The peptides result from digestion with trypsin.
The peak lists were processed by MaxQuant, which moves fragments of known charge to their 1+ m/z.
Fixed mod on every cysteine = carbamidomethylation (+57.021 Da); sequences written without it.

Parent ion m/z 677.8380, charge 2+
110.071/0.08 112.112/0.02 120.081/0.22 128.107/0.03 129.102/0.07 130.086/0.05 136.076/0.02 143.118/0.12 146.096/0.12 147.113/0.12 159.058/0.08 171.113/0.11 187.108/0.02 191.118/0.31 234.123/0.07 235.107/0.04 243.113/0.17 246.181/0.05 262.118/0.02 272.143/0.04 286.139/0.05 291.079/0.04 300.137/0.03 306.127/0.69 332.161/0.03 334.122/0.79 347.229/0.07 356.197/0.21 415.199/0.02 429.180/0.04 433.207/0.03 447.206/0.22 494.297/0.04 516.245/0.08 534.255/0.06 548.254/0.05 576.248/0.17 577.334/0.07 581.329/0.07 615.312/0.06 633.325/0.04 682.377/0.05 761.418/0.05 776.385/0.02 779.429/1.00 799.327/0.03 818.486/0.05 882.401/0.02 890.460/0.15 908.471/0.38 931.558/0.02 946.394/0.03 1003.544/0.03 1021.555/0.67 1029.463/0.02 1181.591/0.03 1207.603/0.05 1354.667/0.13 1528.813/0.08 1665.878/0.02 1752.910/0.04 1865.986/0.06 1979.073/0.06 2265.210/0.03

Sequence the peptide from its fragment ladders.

For precursor m/z 677.8380 and charge 2+: neutral mass 1353.661 Da.

Here is the y series, read from the C-terminus and starting from water plus a proton (19.018):
y1 147.113: +128.095 = K
y2 246.181: +99.068 = V
y3 347.229: +101.048 = T
y4 494.297: +147.068 = F
y5 581.329: +87.032 = S
y6 682.377: +101.048 = T
y7 779.429: +97.052 = P
y8 908.471: +129.042 = E
y9 1021.555: +113.084 = L/I
y10 1181.591: +160.036 = C(+57.02)
From the last y ion to the whole peptide (MH+): 173.08 = F with the terminal +26.02

Reading the b ions from the N-terminus, with a proton (1.007) as the start:
b2 334.122: +333.115 = a gap consistent with M(+15.99) + W
b3 447.206: +113.084 = L/I
b4 576.248: +129.042 = E

For the matched peptide, [Delta:H(2)C(2)]-FCLEPTSFTVK, the calculated mass is 1353.664 Da. The mass differences alone cannot distinguish L from I.

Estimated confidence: good
Marked peaks:
120.081 → immonium F
129.102 → y1-H2O
130.086 → y1-NH3
146.096 → a1
147.113 → y1
235.107 → int SF
246.181 → y2
286.139 → int PTS
306.127 → a2
334.122 → b2
347.229 → y3
433.207 → int PTSF
447.206 → b3
494.297 → y4
534.255 → int PTSFT
548.254 → a4
576.248 → b4
581.329 → y5
633.325 → int PTSFTV
682.377 → y6
761.418 → y7-H2O
779.429 → y7
890.460 → y8-H2O
908.471 → y8
1003.544 → y9-H2O
1021.555 → y9
1181.591 → y10
1354.667 → precursor